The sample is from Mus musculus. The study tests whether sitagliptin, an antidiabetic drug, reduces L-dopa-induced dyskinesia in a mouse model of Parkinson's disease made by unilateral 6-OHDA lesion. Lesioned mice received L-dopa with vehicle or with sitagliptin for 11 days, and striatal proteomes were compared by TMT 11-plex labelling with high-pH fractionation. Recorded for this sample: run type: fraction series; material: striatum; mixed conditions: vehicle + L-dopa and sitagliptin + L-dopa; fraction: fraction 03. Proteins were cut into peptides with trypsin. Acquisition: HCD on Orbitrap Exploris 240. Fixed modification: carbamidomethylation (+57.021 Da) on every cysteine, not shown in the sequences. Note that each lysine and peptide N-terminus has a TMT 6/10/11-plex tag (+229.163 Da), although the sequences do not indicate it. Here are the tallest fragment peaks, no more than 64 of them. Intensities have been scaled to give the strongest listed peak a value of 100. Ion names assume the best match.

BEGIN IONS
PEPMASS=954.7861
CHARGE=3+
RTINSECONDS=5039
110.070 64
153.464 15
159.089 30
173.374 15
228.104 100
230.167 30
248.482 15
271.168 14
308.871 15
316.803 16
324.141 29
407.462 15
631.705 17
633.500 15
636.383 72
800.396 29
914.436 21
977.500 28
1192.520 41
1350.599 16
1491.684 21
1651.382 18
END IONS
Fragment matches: 636.383 -> y3 +PYK; 977.500 -> y6 +PED; 800.396 -> b5; 914.436 -> b6 +N; 1192.520 -> b8 +YD; 1491.684 -> b10 +WI; 324.141 -> int HW; 110.070 -> imm. H; 159.089 -> imm. W; 230.167 -> intact tag
Suggested sequence: ENNNVNYDWIHWAPEDPYK
Confidence in the match: 90%
Modified residues: only the fixed ones
Bond coverage: 6 of 18
Order not fixed by the main ion series: E1-V5, Y7-D8, W9-I10, H11-A13, P14-D16, P17-K19